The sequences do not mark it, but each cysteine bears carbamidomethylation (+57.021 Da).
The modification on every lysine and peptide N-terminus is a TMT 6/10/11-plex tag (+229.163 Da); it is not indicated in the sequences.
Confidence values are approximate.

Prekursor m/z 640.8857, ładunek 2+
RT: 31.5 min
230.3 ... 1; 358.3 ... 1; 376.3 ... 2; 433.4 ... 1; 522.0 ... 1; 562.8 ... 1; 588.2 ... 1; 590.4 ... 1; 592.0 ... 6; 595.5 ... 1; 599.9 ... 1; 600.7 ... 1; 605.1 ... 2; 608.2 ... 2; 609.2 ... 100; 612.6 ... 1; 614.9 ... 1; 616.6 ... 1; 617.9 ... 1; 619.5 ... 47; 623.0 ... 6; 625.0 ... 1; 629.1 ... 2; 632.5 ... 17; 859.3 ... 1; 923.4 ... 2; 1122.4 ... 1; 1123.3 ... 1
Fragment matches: y1 = 376.3; y3 = 590.4
ID: QSM[Oxidation]VTLK
Certainty: probable, 90%
PTMs: oxidation on M3
Molecular formula: C50[13C]8H103N11[15N]2O16S
Calculated monoisotopic mass: 1279.7576 Da
Precursor error: -0.6 ppm
Cleavages seen: 2 of 6
Protein match: Deubiquitinating protein VCPIP1 (VCPIP1, Q96JH7)
Residues: 786-792
Organism: Homo sapiens
Observed mass: 1279.757 Da

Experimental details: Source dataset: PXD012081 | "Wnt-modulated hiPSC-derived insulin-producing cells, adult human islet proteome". Taxonomy: Homo sapiens. Sample details: run type: fraction series; material: hiPSC-derived pancreatic endocrine cells and adult pancreatic islets (mixed in TMT pool); extract: basic pH reversed-phase peptide fraction. Enzymatic digestion was performed using trypsin. Setup: Orbitrap Fusion, CID. MS2 resolution: low (0.5 m/z tolerance).